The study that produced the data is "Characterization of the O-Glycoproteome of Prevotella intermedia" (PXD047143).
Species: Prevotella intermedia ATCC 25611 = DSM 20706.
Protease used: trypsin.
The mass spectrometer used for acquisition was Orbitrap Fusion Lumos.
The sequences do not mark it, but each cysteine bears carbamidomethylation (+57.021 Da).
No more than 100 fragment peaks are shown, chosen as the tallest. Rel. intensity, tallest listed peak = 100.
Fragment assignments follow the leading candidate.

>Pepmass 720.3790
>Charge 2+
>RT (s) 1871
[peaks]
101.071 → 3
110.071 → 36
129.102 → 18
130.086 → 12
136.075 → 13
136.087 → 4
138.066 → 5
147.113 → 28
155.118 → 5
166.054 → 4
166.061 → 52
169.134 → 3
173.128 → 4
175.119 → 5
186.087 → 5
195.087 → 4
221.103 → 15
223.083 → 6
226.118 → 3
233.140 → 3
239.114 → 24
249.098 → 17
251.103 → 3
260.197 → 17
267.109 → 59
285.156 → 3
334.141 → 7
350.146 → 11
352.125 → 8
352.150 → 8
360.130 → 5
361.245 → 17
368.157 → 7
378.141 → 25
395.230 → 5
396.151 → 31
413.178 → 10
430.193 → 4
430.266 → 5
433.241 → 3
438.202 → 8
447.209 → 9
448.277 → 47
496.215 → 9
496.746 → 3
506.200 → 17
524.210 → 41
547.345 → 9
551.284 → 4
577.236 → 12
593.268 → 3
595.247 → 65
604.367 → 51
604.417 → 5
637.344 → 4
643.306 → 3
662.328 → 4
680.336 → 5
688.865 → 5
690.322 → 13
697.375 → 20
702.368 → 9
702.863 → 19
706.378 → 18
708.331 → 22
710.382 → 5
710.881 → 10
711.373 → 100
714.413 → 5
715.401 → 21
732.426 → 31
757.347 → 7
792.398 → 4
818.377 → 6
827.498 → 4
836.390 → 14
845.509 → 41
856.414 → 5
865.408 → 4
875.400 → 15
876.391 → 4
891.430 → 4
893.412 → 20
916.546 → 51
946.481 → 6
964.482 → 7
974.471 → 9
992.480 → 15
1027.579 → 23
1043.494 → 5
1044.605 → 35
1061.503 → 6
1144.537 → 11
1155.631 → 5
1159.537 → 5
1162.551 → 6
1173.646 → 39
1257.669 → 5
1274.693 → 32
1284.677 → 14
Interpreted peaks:
147.11  y1
260.20  y2
361.25  y3
448.28  y4
547.35  y5
604.37  y6
732.43  y7
845.51  y8
916.55  y9
1044.61  y10
1173.65  y11
1274.69  y12
166.06  b1
267.11  b2
396.15  b3
524.21  b4
595.25  b5
708.33  b6
836.39  b7
893.41  b8
447.21  b8^2+
992.48  b9
496.75  b9^2+
129.10  y1-H2O
130.09  y1-NH3
430.27  y4-H2O
714.41  y7-H2O
715.40  y7-NH3
827.50  y8-H2O
1027.58  y10-NH3
1155.63  y11-H2O
1257.67  y12-NH3
249.10  b2-H2O
378.14  b3-H2O
506.20  b4-H2O
577.24  b5-H2O
690.32  b6-H2O
818.38  b7-H2O
875.40  b8-H2O
876.39  b8-NH3
438.20  b8-H2O^2+
974.47  b9-H2O
1061.50  b10-H2O
1162.55  b11-H2O
138.07  a1
239.11  a2
368.16  a3
496.22  a4
680.34  a6
964.48  a9
711.37  precursor-H2O^2+
186.09  internal QG
285.16  internal QGV
430.19  internal TEQA
101.07  imm. Q
110.07  imm. H
Best match: [Formyl]-HTEQALQGVSTLK, probability 90%
Modifications: formylation on the N-terminus | Elemental formula: C61H102N18O22 | Monoisotopic mass: 1438.7416 Da | Mass error: +1.3 ppm | Explained intensity: 79% | Bonds covered: 12 of 12 | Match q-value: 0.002 | Precursor neutral mass: 1438.743 Da | Stretches of unproven order: none